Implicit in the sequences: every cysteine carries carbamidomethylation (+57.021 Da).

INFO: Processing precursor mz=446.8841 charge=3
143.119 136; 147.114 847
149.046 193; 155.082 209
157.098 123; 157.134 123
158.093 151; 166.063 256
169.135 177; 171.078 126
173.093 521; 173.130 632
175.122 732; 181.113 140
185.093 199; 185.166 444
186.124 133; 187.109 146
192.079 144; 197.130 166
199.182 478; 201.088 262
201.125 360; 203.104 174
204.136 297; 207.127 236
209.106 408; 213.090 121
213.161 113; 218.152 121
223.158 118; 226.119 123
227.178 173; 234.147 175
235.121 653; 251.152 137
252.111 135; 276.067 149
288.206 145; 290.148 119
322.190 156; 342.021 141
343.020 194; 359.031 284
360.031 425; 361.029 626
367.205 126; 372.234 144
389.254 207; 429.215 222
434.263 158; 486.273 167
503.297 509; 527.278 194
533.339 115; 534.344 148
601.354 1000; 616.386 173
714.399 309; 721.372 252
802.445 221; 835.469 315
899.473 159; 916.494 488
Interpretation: VCDEPHPMVVR (probable, 90%)
Modifications: only the fixed ones; Molecular formula: C56H91N17O17S2; Monoisotopic mass: 1337.6220 Da; Mass error: +6.3 ppm; Bond coverage: 3 of 10; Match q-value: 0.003; Source protein: Replication factor C subunit 2 (Q60GE7); Position in protein: 239-249; Protein's organism: Bombyx mori
Marked peaks:
175.122 y1
601.354 y5
835.469 y7
158.093 y1-NH3
721.372 y6-NH3

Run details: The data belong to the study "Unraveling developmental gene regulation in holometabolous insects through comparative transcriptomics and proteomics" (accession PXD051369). The sample is from Bombyx mori. The sample: material: whole animal; time: egg, freshly laid (white); stage: egg. Enzymatic digestion was performed using trypsin. Mass spectrometer Orbitrap Exploris 480, fragmentation HCD.